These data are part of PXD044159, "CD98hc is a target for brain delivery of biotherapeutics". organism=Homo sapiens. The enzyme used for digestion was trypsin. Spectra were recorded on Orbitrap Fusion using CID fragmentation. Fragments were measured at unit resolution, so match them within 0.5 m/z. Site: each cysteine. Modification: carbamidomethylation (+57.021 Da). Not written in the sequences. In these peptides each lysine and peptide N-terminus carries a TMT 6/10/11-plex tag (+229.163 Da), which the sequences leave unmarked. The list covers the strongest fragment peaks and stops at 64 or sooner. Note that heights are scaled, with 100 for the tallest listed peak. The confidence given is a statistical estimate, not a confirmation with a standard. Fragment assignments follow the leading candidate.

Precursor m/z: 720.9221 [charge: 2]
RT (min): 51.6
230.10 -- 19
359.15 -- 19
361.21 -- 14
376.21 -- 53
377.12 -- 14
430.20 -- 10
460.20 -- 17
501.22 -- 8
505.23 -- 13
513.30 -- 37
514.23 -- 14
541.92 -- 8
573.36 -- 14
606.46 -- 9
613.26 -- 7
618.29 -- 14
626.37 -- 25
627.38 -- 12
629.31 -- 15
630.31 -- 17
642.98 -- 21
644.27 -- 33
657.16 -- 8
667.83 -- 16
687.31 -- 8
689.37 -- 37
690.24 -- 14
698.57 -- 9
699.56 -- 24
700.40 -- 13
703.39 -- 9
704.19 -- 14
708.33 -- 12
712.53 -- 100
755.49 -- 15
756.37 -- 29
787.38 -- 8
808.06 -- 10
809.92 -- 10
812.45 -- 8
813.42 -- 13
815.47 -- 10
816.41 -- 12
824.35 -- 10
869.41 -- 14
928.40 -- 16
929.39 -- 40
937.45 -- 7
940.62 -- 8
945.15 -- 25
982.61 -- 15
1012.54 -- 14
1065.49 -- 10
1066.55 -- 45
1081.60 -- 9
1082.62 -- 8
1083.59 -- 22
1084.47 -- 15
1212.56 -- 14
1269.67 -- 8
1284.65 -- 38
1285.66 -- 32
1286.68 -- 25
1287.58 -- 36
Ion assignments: 359.15 is b1, 376.21 is y1, 377.12 is y1 13C, 430.20 is b2, 501.22 is b3, 513.30 is y2, 514.23 is y2 13C, 541.92 is y7 2+, 626.37 is y3, 627.38 is y3 13C, 629.31 is b4, 787.38 is a5, 812.45 is y4, 815.47 is b5, 928.40 is b6, 940.62 is y5, 1065.49 is b7
Top hit: EAAQWLHK (prob. 99%)
Modified residues: only the fixed ones
Formula: C61[13C]8H107N15[15N]2O16
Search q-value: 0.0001
Source protein: 1-acyl-sn-glycerol-3-phosphate acyltransferase gamma (AGPAT3, Q9NRZ7)
Species: Homo sapiens
Neutral mass: 1439.830 Da